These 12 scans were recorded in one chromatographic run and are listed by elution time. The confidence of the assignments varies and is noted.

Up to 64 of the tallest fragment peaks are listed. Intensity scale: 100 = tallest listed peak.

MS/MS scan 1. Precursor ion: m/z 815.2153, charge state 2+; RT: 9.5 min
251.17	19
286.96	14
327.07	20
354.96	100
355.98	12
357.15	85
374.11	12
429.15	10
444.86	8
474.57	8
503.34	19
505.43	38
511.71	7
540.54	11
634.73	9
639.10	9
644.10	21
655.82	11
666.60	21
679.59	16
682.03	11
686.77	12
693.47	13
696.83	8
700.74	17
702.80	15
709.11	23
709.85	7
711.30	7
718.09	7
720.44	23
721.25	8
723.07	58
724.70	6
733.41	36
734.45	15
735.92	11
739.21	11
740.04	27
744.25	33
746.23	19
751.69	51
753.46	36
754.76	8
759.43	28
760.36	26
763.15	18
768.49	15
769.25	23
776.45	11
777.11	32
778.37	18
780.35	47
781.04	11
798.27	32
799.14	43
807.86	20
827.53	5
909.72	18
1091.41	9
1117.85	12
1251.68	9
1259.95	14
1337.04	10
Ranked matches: not identified

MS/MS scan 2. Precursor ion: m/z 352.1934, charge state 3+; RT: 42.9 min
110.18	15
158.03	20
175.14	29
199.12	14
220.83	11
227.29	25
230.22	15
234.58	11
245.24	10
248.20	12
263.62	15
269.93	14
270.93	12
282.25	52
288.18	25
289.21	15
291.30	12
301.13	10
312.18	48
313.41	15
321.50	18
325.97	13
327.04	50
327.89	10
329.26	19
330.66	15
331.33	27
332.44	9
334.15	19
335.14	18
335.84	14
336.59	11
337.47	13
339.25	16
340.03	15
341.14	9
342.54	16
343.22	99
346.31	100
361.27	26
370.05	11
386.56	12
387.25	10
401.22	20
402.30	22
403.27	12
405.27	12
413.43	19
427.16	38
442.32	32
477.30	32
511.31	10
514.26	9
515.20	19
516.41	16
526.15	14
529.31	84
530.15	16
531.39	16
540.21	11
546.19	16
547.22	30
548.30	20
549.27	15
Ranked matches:
1. (+229.16)-MPAVDHR [toss-up]
Ions assigned:
110.18	15	?
158.03	20	?
175.14	29	y(1)
199.12	14	?
220.83	11	?
227.29	25	?
230.22	15	?
234.58	11	?
245.24	10	?
248.20	12	?
263.62	15	y(4)^2
269.93	14	?
270.93	12	?
282.25	52	?
288.18	25	?
289.21	15	?
291.30	12	?
301.13	10	?
312.18	48	y(2)
313.41	15	?
321.50	18	?
325.97	13	?
327.04	50	?
327.89	10	?
329.26	19	?
330.66	15	?
331.33	27	?
332.44	9	?
334.15	19	?
335.14	18	?
335.84	14	?
336.59	11	?
337.47	13	?
339.25	16	?
340.03	15	?
341.14	9	?
342.54	16	?
343.22	99	?
346.31	100	prec-18^3
361.27	26	b(1)
370.05	11	?
386.56	12	?
387.25	10	?
401.22	20	?
402.30	22	?
403.27	12	?
405.27	12	?
413.43	19	?
427.16	38	y(3)
442.32	32	?
477.30	32	?
511.31	10	b(3)-18
514.26	9	?
515.20	19	?
516.41	16	?
526.15	14	?
529.31	84	b(3)
530.15	16	b(3) iso1
531.39	16	?
540.21	11	?
546.19	16	?
547.22	30	?
548.30	20	?
549.27	15	?

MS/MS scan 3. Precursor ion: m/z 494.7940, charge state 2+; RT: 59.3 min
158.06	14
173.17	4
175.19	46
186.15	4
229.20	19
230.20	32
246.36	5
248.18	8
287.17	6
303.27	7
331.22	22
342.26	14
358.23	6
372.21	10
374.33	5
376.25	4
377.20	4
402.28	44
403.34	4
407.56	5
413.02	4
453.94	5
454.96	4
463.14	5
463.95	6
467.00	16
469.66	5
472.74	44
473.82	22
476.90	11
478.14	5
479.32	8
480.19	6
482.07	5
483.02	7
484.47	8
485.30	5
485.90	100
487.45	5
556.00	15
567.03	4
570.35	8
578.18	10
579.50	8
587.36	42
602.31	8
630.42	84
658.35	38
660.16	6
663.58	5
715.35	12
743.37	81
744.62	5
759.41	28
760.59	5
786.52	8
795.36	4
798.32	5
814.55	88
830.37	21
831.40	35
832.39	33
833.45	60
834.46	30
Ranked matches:
1. (+229.16)-TAPMLAR [likely]
Ions assigned:
158.06	14	y(1)-17
173.17	4	?
175.19	46	y(1)
186.15	4	?
229.20	19	y(2)-17
230.20	32	?
246.36	5	?
248.18	8	?
287.17	6	?
303.27	7	a(1)
331.22	22	b(1)
342.26	14	y(3)-17
358.23	6	?
372.21	10	?
374.33	5	a(2)
376.25	4	?
377.20	4	?
402.28	44	b(2)
403.34	4	b(2) iso1
407.56	5	?
413.02	4	?
453.94	5	?
454.96	4	?
463.14	5	?
463.95	6	?
467.00	16	?
469.66	5	?
472.74	44	?
473.82	22	?
476.90	11	?
478.14	5	?
479.32	8	?
480.19	6	?
482.07	5	?
483.02	7	?
484.47	8	?
485.30	5	?
485.90	100	prec-18^2
487.45	5	?
556.00	15	?
567.03	4	?
570.35	8	y(5)-17
578.18	10	?
579.50	8	?
587.36	42	y(5)
602.31	8	?
630.42	84	b(4)
658.35	38	y(6)
660.16	6	?
663.58	5	?
715.35	12	?
743.37	81	b(5)
744.62	5	?
759.41	28	?
760.59	5	?
786.52	8	a(6)
795.36	4	?
798.32	5	?
814.55	88	b(6)
830.37	21	?
831.40	35	?
832.39	33	?
833.45	60	?
834.46	30	?

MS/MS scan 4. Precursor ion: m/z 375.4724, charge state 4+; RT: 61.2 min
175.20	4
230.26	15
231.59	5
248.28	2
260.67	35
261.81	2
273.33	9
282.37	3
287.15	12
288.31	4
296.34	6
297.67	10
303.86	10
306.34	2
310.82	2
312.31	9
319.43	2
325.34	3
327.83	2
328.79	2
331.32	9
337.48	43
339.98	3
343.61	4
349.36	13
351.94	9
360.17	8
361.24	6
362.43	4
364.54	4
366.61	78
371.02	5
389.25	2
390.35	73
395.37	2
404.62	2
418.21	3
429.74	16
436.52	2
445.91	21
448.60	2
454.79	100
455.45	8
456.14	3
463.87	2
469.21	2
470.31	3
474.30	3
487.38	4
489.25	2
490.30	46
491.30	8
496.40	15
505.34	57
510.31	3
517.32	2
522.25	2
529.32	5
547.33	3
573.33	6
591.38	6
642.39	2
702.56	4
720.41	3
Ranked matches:
1. (+229.16)-FLTETRPHLR [very likely]
Error: -0.9 ppm
Ions assigned:
175.20	4	y(1)
230.26	15	?
231.59	5	?
248.28	2	?
260.67	35	y(6)^3
261.81	2	?
273.33	9	?
282.37	3	?
287.15	12	?
288.31	4	?
296.34	6	?
297.67	10	?
303.86	10	y(7)^3
306.34	2	?
310.82	2	?
312.31	9	?
319.43	2	?
325.34	3	?
327.83	2	?
328.79	2	?
331.32	9	?
337.48	43	y(8)^3
339.98	3	?
343.61	4	?
349.36	13	a(1)
351.94	9	?
360.17	8	?
361.24	6	?
362.43	4	?
364.54	4	?
366.61	78	?
371.02	5	?
389.25	2	?
390.35	73	y(6)^2
395.37	2	?
404.62	2	?
418.21	3	?
429.74	16	?
436.52	2	?
445.91	21	y(7)-18^2
448.60	2	?
454.79	100	y(7)^2
455.45	8	?
456.14	3	?
463.87	2	?
469.21	2	?
470.31	3	?
474.30	3	?
487.38	4	?
489.25	2	?
490.30	46	b(2)
491.30	8	b(2) iso1
496.40	15	y(8)-18^2
505.34	57	y(8)^2
510.31	3	?
517.32	2	?
522.25	2	y(4)
529.32	5	?
547.33	3	?
573.33	6	b(3)-18
591.38	6	b(3)
642.39	2	?
702.56	4	?
720.41	3	b(4)

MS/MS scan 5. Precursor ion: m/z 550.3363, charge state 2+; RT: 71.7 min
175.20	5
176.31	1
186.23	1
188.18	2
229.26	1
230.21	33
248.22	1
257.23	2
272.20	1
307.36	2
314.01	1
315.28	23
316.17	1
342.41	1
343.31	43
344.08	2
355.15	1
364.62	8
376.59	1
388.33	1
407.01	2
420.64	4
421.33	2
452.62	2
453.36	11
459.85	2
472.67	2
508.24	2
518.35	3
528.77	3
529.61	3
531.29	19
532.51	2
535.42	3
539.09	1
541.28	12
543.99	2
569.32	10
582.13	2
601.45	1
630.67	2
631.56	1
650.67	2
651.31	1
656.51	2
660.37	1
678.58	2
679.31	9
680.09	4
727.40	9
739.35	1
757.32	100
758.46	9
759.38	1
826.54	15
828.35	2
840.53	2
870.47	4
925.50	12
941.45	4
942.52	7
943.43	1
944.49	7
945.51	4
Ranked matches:
1. (+229.16)-IPESAVVR [very likely]
Error: -1.8 ppm
Ions assigned:
175.20	5	y(1)
176.31	1	?
186.23	1	?
188.18	2	?
229.26	1	?
230.21	33	?
248.22	1	?
257.23	2	?
272.20	1	?
307.36	2	?
314.01	1	?
315.28	23	a(1)
316.17	1	?
342.41	1	?
343.31	43	b(1)
344.08	2	?
355.15	1	?
364.62	8	?
376.59	1	?
388.33	1	?
407.01	2	?
420.64	4	?
421.33	2	?
452.62	2	?
453.36	11	?
459.85	2	?
472.67	2	?
508.24	2	?
518.35	3	?
528.77	3	?
529.61	3	?
531.29	19	y(5)
532.51	2	?
535.42	3	?
539.09	1	?
541.28	12	?
543.99	2	?
569.32	10	b(3)
582.13	2	?
601.45	1	?
630.67	2	?
631.56	1	?
650.67	2	?
651.31	1	?
656.51	2	?
660.37	1	?
678.58	2	?
679.31	9	?
680.09	4	?
727.40	9	b(5)
739.35	1	?
757.32	100	y(7)
758.46	9	y(7) iso1
759.38	1	?
826.54	15	b(6)
828.35	2	?
840.53	2	?
870.47	4	?
925.50	12	b(7)
941.45	4	?
942.52	7	?
943.43	1	?
944.49	7	?
945.51	4	?

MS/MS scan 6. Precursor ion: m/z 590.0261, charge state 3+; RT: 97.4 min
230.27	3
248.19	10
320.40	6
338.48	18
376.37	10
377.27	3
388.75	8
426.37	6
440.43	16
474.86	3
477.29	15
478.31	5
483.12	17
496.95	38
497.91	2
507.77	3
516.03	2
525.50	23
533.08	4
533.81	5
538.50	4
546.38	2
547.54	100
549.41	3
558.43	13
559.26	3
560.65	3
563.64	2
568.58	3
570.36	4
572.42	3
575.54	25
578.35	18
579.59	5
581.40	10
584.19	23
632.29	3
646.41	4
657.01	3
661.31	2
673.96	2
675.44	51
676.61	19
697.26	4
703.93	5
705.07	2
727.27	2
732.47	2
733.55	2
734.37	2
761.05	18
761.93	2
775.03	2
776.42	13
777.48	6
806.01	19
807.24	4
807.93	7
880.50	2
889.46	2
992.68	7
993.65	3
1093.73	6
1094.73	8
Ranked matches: unknown

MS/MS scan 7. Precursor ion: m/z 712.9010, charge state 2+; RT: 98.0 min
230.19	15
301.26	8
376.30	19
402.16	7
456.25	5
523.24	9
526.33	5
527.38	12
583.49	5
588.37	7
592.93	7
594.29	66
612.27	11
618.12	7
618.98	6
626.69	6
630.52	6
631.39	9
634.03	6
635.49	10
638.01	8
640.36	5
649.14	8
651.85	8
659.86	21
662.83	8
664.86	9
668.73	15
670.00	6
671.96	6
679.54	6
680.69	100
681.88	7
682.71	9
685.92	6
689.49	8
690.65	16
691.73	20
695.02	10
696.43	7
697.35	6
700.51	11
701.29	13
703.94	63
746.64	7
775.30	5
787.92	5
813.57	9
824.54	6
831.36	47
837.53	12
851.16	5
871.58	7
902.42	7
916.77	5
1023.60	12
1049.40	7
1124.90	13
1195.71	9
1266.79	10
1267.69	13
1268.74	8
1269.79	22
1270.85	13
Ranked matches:
1. (+229.16)-ATWQDAFK(+229.16) [likely]
Ions assigned:
230.19	15	?
301.26	8	b(1)
376.30	19	y(1)
402.16	7	b(2)
456.25	5	?
523.24	9	y(2)
526.33	5	?
527.38	12	?
583.49	5	?
588.37	7	b(3)
592.93	7	?
594.29	66	y(3)
612.27	11	?
618.12	7	?
618.98	6	?
626.69	6	?
630.52	6	?
631.39	9	?
634.03	6	?
635.49	10	?
638.01	8	?
640.36	5	?
649.14	8	?
651.85	8	?
659.86	21	?
662.83	8	?
664.86	9	?
668.73	15	?
670.00	6	?
671.96	6	?
679.54	6	?
680.69	100	?
681.88	7	?
682.71	9	?
685.92	6	?
689.49	8	?
690.65	16	?
691.73	20	?
695.02	10	?
696.43	7	?
697.35	6	?
700.51	11	?
701.29	13	?
703.94	63	prec-18^2
746.64	7	?
775.30	5	?
787.92	5	?
813.57	9	b(5)-18
824.54	6	?
831.36	47	b(5)
837.53	12	y(5)
851.16	5	?
871.58	7	?
902.42	7	b(6)
916.77	5	?
1023.60	12	y(6)
1049.40	7	b(7)
1124.90	13	?
1195.71	9	?
1266.79	10	?
1267.69	13	?
1268.74	8	?
1269.79	22	?
1270.85	13	?

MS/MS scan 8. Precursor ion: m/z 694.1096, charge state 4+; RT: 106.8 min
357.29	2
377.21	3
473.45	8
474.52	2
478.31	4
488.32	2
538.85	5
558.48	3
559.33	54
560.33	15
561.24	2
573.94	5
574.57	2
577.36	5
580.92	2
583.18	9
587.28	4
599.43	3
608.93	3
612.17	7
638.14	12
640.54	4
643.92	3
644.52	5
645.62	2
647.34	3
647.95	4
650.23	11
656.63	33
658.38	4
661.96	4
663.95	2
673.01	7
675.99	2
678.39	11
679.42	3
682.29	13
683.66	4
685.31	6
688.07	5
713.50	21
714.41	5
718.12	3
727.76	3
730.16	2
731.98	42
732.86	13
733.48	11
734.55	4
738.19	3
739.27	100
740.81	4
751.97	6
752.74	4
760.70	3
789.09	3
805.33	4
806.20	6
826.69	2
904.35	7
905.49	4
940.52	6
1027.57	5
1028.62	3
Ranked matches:
1. (+229.16)-LTDPERDYQDFHSNLPQLVTR [very likely]
Error: +2.1 ppm
Ions assigned:
357.29	2	?
377.21	3	?
473.45	8	?
474.52	2	?
478.31	4	?
488.32	2	y(4)
538.85	5	?
558.48	3	?
559.33	54	b(3)
560.33	15	b(3) iso1
561.24	2	?
573.94	5	?
574.57	2	?
577.36	5	?
580.92	2	?
583.18	9	y(10)^2 or b(12)^3
587.28	4	?
599.43	3	?
608.93	3	?
612.17	7	?
638.14	12	?
640.54	4	?
643.92	3	?
644.52	5	?
645.62	2	?
647.34	3	?
647.95	4	?
650.23	11	b(14)^3
656.63	33	y(11)^2
658.38	4	?
661.96	4	?
663.95	2	?
673.01	7	?
675.99	2	?
678.39	11	?
679.42	3	?
682.29	13	?
683.66	4	?
685.31	6	?
688.07	5	?
713.50	21	y(6)
714.41	5	y(6) iso1
718.12	3	?
727.76	3	?
730.16	2	?
731.98	42	b(10)^2
732.86	13	?
733.48	11	?
734.55	4	?
738.19	3	?
739.27	100	y(18)^3
740.81	4	?
751.97	6	?
752.74	4	?
760.70	3	?
789.09	3	?
805.33	4	?
806.20	6	?
826.69	2	?
904.35	7	?
905.49	4	?
940.52	6	y(8)
1027.57	5	y(9)
1028.62	3	y(9) iso1

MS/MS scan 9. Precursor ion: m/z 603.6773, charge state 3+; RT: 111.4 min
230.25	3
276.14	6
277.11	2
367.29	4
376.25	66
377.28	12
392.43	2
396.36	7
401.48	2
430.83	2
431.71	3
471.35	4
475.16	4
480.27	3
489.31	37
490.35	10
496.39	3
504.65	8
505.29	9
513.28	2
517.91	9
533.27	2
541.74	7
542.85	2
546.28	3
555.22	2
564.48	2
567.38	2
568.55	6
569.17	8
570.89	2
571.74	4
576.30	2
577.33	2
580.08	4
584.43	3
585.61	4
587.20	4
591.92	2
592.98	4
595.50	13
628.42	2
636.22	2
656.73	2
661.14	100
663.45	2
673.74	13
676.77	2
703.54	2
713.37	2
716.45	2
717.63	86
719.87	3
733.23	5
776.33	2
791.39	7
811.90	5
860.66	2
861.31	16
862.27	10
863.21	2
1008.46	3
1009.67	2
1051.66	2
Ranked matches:
1. (+229.16)-STDEAQFQALLK(+229.16) [very likely]
Error: +0.8 ppm
Ions assigned:
230.25	3	?
276.14	6	?
277.11	2	?
367.29	4	?
376.25	66	y(1)
377.28	12	y(1) iso1
392.43	2	?
396.36	7	?
401.48	2	?
430.83	2	?
431.71	3	?
471.35	4	y(2)-18
475.16	4	?
480.27	3	?
489.31	37	y(2)
490.35	10	y(2) iso1
496.39	3	?
504.65	8	?
505.29	9	?
513.28	2	?
517.91	9	?
533.27	2	?
541.74	7	?
542.85	2	?
546.28	3	?
555.22	2	?
564.48	2	?
567.38	2	?
568.55	6	?
569.17	8	?
570.89	2	?
571.74	4	?
576.30	2	?
577.33	2	?
580.08	4	?
584.43	3	y(3)-18
585.61	4	?
587.20	4	?
591.92	2	?
592.98	4	?
595.50	13	b(9)-18^2
628.42	2	?
636.22	2	?
656.73	2	?
661.14	100	b(10)^2
663.45	2	?
673.74	13	y(4)
676.77	2	?
703.54	2	?
713.37	2	?
716.45	2	?
717.63	86	b(11)^2
719.87	3	?
733.23	5	b(5)
776.33	2	?
791.39	7	?
811.90	5	?
860.66	2	?
861.31	16	b(6)
862.27	10	b(6) iso1
863.21	2	?
1008.46	3	b(7)
1009.67	2	?
1051.66	2	?

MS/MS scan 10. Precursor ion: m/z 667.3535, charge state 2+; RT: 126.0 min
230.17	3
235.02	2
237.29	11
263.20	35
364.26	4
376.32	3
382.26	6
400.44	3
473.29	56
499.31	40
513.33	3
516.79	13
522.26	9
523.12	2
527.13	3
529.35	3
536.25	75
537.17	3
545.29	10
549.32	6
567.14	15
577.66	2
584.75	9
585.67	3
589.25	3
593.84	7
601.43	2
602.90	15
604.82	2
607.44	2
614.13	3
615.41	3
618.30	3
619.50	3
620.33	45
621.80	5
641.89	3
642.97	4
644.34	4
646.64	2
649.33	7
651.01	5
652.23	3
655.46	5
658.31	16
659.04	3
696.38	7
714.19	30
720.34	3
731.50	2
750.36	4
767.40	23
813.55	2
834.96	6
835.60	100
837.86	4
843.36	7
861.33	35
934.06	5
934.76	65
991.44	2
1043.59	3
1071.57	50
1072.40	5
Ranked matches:
1. (+42.01)-SDGPPAFFPK(+229.16) [very likely]
Error: +0.6 ppm
Ions assigned:
230.17	3	?
235.02	2	?
237.29	11	?
263.20	35	?
364.26	4	?
376.32	3	y(1)
382.26	6	?
400.44	3	?
473.29	56	y(2)
499.31	40	?
513.33	3	?
516.79	13	y(7)^2
522.26	9	?
523.12	2	?
527.13	3	?
529.35	3	?
536.25	75	?
537.17	3	?
545.29	10	y(8)^2
549.32	6	?
567.14	15	b(6)
577.66	2	?
584.75	9	?
585.67	3	?
589.25	3	?
593.84	7	?
601.43	2	?
602.90	15	y(9)^2
604.82	2	?
607.44	2	?
614.13	3	?
615.41	3	?
618.30	3	?
619.50	3	?
620.33	45	y(3)
621.80	5	?
641.89	3	?
642.97	4	?
644.34	4	?
646.64	2	?
649.33	7	?
651.01	5	?
652.23	3	?
655.46	5	?
658.31	16	prec-18^2
659.04	3	?
696.38	7	?
714.19	30	b(7)
720.34	3	?
731.50	2	?
750.36	4	y(4)-17
767.40	23	y(4)
813.55	2	?
834.96	6	?
835.60	100	?
837.86	4	?
843.36	7	b(8)-18
861.33	35	b(8)
934.06	5	?
934.76	65	?
991.44	2	?
1043.59	3	?
1071.57	50	?
1072.40	5	?

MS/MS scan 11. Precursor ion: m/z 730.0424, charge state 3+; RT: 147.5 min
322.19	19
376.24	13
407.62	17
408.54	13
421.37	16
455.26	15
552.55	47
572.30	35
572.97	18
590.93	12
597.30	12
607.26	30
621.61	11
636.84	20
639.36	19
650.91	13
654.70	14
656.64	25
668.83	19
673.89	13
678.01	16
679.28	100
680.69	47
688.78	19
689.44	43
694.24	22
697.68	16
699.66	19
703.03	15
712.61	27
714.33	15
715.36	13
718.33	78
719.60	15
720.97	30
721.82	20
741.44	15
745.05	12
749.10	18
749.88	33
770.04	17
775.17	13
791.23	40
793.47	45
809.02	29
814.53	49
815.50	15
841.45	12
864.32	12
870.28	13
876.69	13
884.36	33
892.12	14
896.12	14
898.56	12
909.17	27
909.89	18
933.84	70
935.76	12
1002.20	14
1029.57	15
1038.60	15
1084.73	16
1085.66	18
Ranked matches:
1. (+229.16)-TLQPTYM(+15.99)ESVWWVFR [likely]
Ions assigned:
322.19	19	y(2)
376.24	13	?
407.62	17	?
408.54	13	?
421.37	16	y(3)
455.26	15	?
552.55	47	?
572.30	35	b(3)
572.97	18	?
590.93	12	?
597.30	12	?
607.26	30	y(4)
621.61	11	?
636.84	20	?
639.36	19	?
650.91	13	?
654.70	14	?
656.64	25	?
668.83	19	?
673.89	13	?
678.01	16	?
679.28	100	?
680.69	47	?
688.78	19	?
689.44	43	b(10)-18^2
694.24	22	?
697.68	16	?
699.66	19	?
703.03	15	?
712.61	27	?
714.33	15	?
715.36	13	?
718.33	78	?
719.60	15	?
720.97	30	?
721.82	20	?
741.44	15	?
745.05	12	?
749.10	18	?
749.88	33	?
770.04	17	?
775.17	13	?
791.23	40	b(11)^2
793.47	45	y(5)
809.02	29	y(12)^2
814.53	49	?
815.50	15	?
841.45	12	?
864.32	12	?
870.28	13	?
876.69	13	?
884.36	33	b(12)^2
892.12	14	?
896.12	14	?
898.56	12	?
909.17	27	?
909.89	18	?
933.84	70	b(13)^2
935.76	12	?
1002.20	14	?
1029.57	15	?
1038.60	15	?
1084.73	16	?
1085.66	18	?

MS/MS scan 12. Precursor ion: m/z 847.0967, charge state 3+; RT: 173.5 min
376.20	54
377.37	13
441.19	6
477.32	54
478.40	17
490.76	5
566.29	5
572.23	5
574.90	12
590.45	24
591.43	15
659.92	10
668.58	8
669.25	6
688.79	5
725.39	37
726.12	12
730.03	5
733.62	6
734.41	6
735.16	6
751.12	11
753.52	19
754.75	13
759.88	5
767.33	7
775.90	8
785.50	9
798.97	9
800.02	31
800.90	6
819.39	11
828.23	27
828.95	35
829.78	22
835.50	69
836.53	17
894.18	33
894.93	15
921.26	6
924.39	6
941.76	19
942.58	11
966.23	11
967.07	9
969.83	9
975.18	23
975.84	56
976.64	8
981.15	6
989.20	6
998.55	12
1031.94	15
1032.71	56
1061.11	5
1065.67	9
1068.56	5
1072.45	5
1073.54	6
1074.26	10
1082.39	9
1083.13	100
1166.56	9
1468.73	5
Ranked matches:
1. (+229.16)-DEETDFSITSLMGMYLTK(+229.16) [near certain]
Error: +1.7 ppm
Ions assigned:
376.20	54	y(1)
377.37	13	y(1) iso1
441.19	6	?
477.32	54	y(2)
478.40	17	y(2) iso1
490.76	5	?
566.29	5	?
572.23	5	?
574.90	12	?
590.45	24	y(3)
591.43	15	?
659.92	10	?
668.58	8	?
669.25	6	?
688.79	5	?
725.39	37	b(11)-18^2
726.12	12	?
730.03	5	?
733.62	6	?
734.41	6	?
735.16	6	?
751.12	11	?
753.52	19	y(4)
754.75	13	?
759.88	5	?
767.33	7	?
775.90	8	?
785.50	9	?
798.97	9	?
800.02	31	b(12)^2
800.90	6	?
819.39	11	b(5)
828.23	27	b(13)^2
828.95	35	?
829.78	22	?
835.50	69	?
836.53	17	?
894.18	33	b(14)^2
894.93	15	?
921.26	6	?
924.39	6	?
941.76	19	?
942.58	11	?
966.23	11	?
967.07	9	?
969.83	9	?
975.18	23	?
975.84	56	b(15)^2
976.64	8	?
981.15	6	?
989.20	6	?
998.55	12	?
1031.94	15	b(16)^2
1032.71	56	?
1061.11	5	?
1065.67	9	?
1068.56	5	?
1072.45	5	?
1073.54	6	b(17)-18^2
1074.26	10	?
1082.39	9	b(17)^2
1083.13	100	?
1166.56	9	b(8)
1468.73	5	?

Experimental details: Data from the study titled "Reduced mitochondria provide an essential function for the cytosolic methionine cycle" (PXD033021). This sample is of Paratrimastix pyriformis origin. Conditions of this sample: material: cells; tmt channels: differential centrifugation subcellular fractions (LOPIT). Digestion of the proteins employed trypsin. Spectra were recorded on Orbitrap Fusion using CID fragmentation. Low-resolution MS/MS; allow 0.5 m/z on fragment masses.